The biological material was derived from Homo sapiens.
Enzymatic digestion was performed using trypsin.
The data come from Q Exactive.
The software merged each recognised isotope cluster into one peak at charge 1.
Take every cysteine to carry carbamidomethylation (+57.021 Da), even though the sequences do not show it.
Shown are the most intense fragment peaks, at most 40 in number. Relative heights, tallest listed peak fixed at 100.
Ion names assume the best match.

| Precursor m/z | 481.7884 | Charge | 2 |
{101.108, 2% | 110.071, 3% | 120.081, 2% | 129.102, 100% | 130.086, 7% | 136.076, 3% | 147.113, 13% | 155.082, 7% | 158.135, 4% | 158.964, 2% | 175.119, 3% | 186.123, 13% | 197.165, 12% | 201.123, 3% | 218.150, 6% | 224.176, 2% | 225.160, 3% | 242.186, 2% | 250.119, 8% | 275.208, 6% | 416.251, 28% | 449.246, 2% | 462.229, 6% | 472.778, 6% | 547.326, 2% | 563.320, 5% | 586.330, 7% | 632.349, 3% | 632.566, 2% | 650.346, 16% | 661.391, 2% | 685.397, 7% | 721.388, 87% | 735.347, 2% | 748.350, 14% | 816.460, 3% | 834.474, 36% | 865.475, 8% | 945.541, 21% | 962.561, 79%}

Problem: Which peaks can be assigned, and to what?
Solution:
a1: 101.108
Imm-F: 120.081
y1-H2O: 129.102
y1-NH3: 130.086
y1: 147.113
y2-NH3: 201.123
y2: 218.150
b2-H2O: 224.176
b2-NH3: 225.160
b2: 242.186
y4: 416.251
precursor-H2O^2: 472.778
b5: 547.326
y5: 563.320
y6: 650.346
y7: 721.388
b8: 816.460
y8: 834.474
precursor: 962.561

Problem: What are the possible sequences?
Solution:
#1 KIASFPTAK, 0.99

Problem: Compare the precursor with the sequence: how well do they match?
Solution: Against the calculated m/z of 481.7871, the error is +2.7 ppm.